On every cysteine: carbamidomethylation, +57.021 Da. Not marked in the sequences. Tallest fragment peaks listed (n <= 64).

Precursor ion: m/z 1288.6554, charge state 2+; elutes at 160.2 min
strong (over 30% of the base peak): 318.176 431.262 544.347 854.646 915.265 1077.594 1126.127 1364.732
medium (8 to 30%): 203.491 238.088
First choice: FVGSNNYGLLM[+15.9949]STVAEFSVIINGK
Conf.: 0.60
Alternative assignments: none
Precursor neutral mass: 2575.296 Da
Identified fragments: {"318.176": "y3", "431.262": "y4", "544.347": "y5", "1077.594": "y10", "1364.732": "y13"}

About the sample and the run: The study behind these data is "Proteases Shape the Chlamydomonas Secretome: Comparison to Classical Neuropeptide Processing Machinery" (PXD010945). Species sampled: Chlamydomonas reinhardtii. Enzymatic digestion was performed using trypsin. Data acquired on Orbitrap Fusion.